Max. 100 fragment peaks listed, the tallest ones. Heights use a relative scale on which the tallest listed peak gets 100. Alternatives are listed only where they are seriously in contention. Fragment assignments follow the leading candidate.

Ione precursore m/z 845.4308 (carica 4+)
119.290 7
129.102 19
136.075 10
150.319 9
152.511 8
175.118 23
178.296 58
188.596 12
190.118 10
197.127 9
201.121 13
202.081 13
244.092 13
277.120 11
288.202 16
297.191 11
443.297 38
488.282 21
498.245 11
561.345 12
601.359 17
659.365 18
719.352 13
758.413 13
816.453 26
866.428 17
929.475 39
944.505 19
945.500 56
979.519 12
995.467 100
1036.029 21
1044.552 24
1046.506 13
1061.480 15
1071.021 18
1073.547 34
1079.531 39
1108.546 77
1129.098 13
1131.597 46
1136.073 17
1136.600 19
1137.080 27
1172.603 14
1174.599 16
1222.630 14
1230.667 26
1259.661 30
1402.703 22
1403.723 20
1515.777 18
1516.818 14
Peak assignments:
* 443.297 = y4
* 659.365 = y6 +SE
* 944.505 = y9 +GEV
* 1073.547 = y10 +E
* 1172.603 = y11 +V
* 1259.661 = y12 +S
* 1402.703 = y13 +E(me)
* 1515.777 = y14 +L
* 758.413 = y14^2
* 929.475 = y17^2 +ENV
* 1036.029 = y19^2 +NV
* 1079.531 = y20^2 +S
* 1136.073 = y21^2 +I
* 1046.506 = y29^3
* 866.428 = b8
* 995.467 = b9 +E
* 498.245 = b9^2
* 1108.546 = b10 +I
* 129.102 = y1-H2O
* 1071.021 = y20-NH3^2
* 202.081 = int. SN
* 244.092 = int. EN
* 297.191 = int. PAK
First choice: KLSFSSSEEIISNVENVLE(me)SVEGEVSEPAKK (0.85)
Formula: C146H240N36O55
Matched intensity: 52%
Backbone bonds with an ion: 15 of 30
Observed mass: 3377.694 Da
Order not shown by the fragments: K1-L2, S3-E8, N13-V14, E15-V17, G23-V25, S26-E27, P28-K31

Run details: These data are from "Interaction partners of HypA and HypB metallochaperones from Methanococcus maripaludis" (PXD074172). Derived from Methanococcus maripaludis. Sample details: material: Strep-Tactin affinity-purified protein complexes. The proteins had been digested by trypsin. Acquired on Orbitrap Fusion Lumos.